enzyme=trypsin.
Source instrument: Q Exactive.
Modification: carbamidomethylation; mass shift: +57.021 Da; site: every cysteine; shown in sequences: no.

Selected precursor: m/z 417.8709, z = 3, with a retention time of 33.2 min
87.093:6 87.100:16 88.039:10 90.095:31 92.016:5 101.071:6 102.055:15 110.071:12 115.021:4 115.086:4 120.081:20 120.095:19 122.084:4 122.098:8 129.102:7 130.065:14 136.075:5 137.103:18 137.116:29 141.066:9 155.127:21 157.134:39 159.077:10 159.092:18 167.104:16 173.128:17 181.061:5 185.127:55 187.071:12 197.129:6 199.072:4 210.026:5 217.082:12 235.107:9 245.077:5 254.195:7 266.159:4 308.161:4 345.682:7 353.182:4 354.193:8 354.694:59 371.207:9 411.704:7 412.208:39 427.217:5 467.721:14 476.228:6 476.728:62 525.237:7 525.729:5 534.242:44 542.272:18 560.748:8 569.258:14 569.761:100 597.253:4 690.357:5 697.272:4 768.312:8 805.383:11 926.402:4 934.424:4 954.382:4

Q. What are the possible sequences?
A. IADEDR(+10.01)GNWR(+10.01)
Confidence: very high

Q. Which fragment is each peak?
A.
immonium D	88.039
immonium E	102.055
a2	157.134
internal AD-CO	159.077
immonium W	159.092
b2	185.127
internal AD	187.071
internal DE-CO	217.082
internal DE	245.077
y5 2+	354.694
y2	371.207
y6 2+	412.208
y7-H2O 2+	467.721
y7 2+	476.728
b9-NH3 2+	525.729
b9 2+	534.242
y4	542.272
y9 2+	569.761

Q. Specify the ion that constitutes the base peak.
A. The annotation at m/z 569.761 is y9 2+, which stands for the last 9 residues (ADEDRGNWR), charge 2+.

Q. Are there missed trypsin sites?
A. The peptide contains none.

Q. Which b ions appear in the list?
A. b2 and b9.

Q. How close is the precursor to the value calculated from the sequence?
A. The calculated m/z comes out at 417.8708, for an error of +0.1 ppm.